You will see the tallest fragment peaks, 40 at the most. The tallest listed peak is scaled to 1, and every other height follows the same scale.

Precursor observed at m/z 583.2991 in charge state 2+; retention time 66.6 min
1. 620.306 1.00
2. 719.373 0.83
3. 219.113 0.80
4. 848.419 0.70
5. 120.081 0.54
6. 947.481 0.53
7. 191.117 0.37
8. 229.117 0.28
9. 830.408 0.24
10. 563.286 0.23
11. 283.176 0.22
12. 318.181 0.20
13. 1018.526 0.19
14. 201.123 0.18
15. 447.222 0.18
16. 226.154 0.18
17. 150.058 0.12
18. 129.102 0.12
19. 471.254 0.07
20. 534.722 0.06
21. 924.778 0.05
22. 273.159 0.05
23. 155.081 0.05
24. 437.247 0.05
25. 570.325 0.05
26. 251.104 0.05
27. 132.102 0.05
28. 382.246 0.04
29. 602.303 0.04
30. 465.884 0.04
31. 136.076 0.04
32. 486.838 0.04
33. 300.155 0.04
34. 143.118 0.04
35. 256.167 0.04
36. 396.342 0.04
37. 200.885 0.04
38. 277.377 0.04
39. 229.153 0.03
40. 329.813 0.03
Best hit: FAVEVGPKSTM (very strong, 99%)
Error: -1.1 ppm
Intensity explained: 89%
Bonds covered: 8 of 10
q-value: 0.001
Taxon: Homo sapiens
Order not shown by the fragments: P7-S9
Peaks accounted for: F immonium at 120.081, y1 at 150.058, int(GP) at 155.081, a2 at 191.117, int(VE-CO) at 201.123, b2 at 219.113, int(PK) at 226.154, int(VE) at 229.117, y2 at 251.104, int(GPK) at 283.176, int(AVE) at 300.155, b3 at 318.181, int(VGPK) at 382.246, b4 at 447.222, y5 at 563.286, y6-H2O at 602.303, y6 at 620.306, y7 at 719.373, y8-H2O at 830.408, y8 at 848.419, y9 at 947.481, y10 at 1018.526

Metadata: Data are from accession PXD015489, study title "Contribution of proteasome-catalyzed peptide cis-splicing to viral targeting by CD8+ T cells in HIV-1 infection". Derived from Homo sapiens. Sample conditions: strain: CD4.221 HLA-C*03:03 transfectant; material: B cell line cells; treatment: HIV-1 NL4-3 infection; extract: HLA class I-bound peptides (W6/32 immunoprecipitation). No digest: the peptides were measured without adding a protease. Note that the instrument was Orbitrap Fusion Lumos.